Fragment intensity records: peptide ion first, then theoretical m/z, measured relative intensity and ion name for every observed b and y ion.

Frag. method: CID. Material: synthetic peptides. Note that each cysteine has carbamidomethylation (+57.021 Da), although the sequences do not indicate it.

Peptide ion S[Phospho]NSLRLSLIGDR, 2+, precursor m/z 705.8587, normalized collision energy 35
330.687 30 y6^2
347.167 80 y3
369.081 10 b3
376.179 30 b6^2
460.251 60 y4
465.280 150 y8^2
476.237 20 b8^2
521.822 110 y9^2
561.289 10 b10^2
565.338 380 y10^2
573.336 40 y5
622.359 999 y11^2
638.266 70 b5
660.367 140 y6
751.350 40 b6
773.452 110 y7
951.466 40 b8
1064.550 60 b9
1236.598 100 b11

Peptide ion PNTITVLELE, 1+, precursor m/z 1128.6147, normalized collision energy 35
426.235 70 b4
503.271 20 y4
527.282 50 b5
626.351 220 b6
703.387 250 y6
739.435 220 b7
816.471 20 y7
868.477 679 b8
917.519 10 y8
981.562 999 b9

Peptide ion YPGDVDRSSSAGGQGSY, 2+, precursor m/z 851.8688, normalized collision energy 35
261.123 20 b2
269.113 20 y2
326.135 20 y3
433.172 170 b4
454.193 30 y4
489.220 20 b9^2
511.215 60 y5
528.739 20 y11^2
532.240 100 b5
568.236 210 y6
586.252 10 y12^2
596.765 40 b12^2
635.787 100 y13^2
639.273 160 y7
647.267 240 b6
689.305 689 b14^2
693.300 10 y14^2
717.816 290 b15^2
721.811 40 y15^2
726.305 160 y8
761.332 779 b16^2
770.337 999 y16^2
803.368 500 b7
813.337 190 y9
890.400 150 b8
900.369 90 y10
977.432 260 b9
1056.470 330 y11
1064.464 310 b10
1135.501 859 b11
1171.497 300 y12
1192.523 290 b12
1249.544 230 b13
1270.566 330 y13
1377.603 140 b14
1385.593 40 y14
1434.624 30 b15
1442.614 190 y15
1539.667 20 y16

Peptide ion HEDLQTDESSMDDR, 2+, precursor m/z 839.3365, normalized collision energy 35
267.109 261 b2
290.146 434 y2
382.136 304 b3
405.173 87 y3
477.677 43 y8^2
484.701 130 b8^2
495.220 304 b4
536.213 130 y4
592.230 87 y10^2
623.245 782 y5
648.772 87 y11^2
706.286 348 y12^2
710.277 999 y6
724.326 565 b6
752.281 87 b13^2
770.807 130 y13^2
954.347 521 y8
968.396 391 b8
1055.395 912 y9
1142.460 130 b10
1183.453 521 y10
1273.500 130 b11
1296.537 521 y11
1388.527 912 b12
1411.564 912 y12
1503.554 304 b13
1540.607 261 y13

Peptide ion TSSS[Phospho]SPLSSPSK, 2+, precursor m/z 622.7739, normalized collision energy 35
189.087 80 b2
234.145 40 y2
276.119 40 b3
331.198 380 y3
358.203 60 y7^2
401.719 360 y8^2
418.230 649 y4
485.218 40 y9^2
505.262 280 y5
528.734 999 y10^2
530.149 90 b5
572.250 150 y11^2
627.202 20 b6
715.398 509 y7
740.286 50 b7
802.430 20 y8
827.318 70 b8
914.350 30 b9
969.429 230 y9
1056.461 350 y10
1098.435 40 b11

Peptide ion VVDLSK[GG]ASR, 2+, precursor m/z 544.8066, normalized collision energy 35
175.119 50 y1
199.144 190 b2
262.151 190 y2
314.171 370 b3
331.683 60 y5^2
333.188 250 y3
388.225 70 y6^2
427.255 140 b4
445.738 609 y7^2
457.751 20 b8^2
495.272 240 y8^2
514.287 90 b5
575.326 290 y4
662.358 699 y5
756.425 100 b6
775.442 250 y6
827.462 170 b7
890.469 999 y7
914.494 80 b8
989.537 20 y8

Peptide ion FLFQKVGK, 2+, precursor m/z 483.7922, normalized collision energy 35
204.134 40 y2
261.160 270 b2
303.203 40 y3
353.716 220 y6^2
408.228 30 b3
410.739 130 b7^2
431.298 70 y4
536.287 10 b4
559.356 110 y5
664.382 20 b5
706.425 999 y6
763.450 60 b6
819.509 40 y7
820.472 40 b7

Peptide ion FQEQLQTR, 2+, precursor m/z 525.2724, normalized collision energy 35
175.119 20 y1
259.158 150 y4^2
276.167 609 y2
404.225 220 y3
405.177 170 b3
451.738 80 y7^2
517.309 280 y4
533.235 40 b4
645.368 270 y5
646.320 170 b5
774.378 999 b6
875.426 20 b7
902.469 10 y7

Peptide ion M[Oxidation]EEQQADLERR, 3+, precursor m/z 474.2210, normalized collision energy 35
166.114 170 y2^2
175.119 20 y1
230.635 20 y3^2
277.085 100 b2
287.177 290 y4^2
331.220 30 y2
344.690 80 y5^2
380.209 330 y6^2
406.128 80 b3
444.238 240 y7^2
460.263 80 y3
508.268 549 y8^2
534.186 20 b4
572.789 999 y9^2
573.347 669 y4
623.772 20 b10^2
637.310 440 y10^2
662.245 10 b5
848.309 30 b7
1090.436 30 b9

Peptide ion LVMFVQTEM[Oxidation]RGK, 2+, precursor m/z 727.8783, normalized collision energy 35
344.200 90 b3
360.235 70 y3
369.184 30 y6^2
433.213 40 y7^2
482.748 80 y8^2
491.269 160 b4
507.271 90 y4
556.282 170 y9^2
590.337 190 b5
621.802 480 y10^2
626.315 50 b10^2
636.313 100 y5
654.826 90 b11^2
671.336 120 y11^2
718.396 999 b6
737.361 130 y6
865.420 260 y7
948.486 20 b8
964.488 200 y8
1095.521 20 b9
1111.556 100 y9
1242.597 70 y10
1251.622 40 b10
1308.644 40 b11

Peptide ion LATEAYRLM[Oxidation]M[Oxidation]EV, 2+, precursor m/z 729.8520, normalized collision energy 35
247.129 10 y2
286.176 20 b3
394.164 200 y3
415.219 30 b4
459.756 10 b8^2
486.256 50 b5
487.228 10 y7^2
522.746 40 y8^2
533.273 20 b9^2
541.200 240 y4
587.268 10 y9^2
606.791 170 b10^2
637.791 310 y10^2
649.319 100 b6
654.284 280 y5
671.312 999 b11^2
673.310 40 y11^2
805.420 440 b7
810.385 350 y6
918.504 410 b8
973.448 380 y7
1044.485 220 y8
1065.540 460 b9
1173.528 70 y9
1212.575 140 b10
1274.576 50 y10

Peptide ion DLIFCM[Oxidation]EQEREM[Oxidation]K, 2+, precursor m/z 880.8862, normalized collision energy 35
579.292 333 y4
708.334 166 y5
710.289 500 y10^2
734.316 333 b11^2
766.831 166 y11^2
823.373 999 y12^2
836.393 500 y6
1419.570 166 y10
1467.624 333 b11

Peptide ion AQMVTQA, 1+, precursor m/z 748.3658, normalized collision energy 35
319.161 150 y3
331.143 160 b3
418.230 60 y4
430.212 410 b4
531.260 410 b5
549.270 210 y5
659.318 999 b6
677.329 50 y6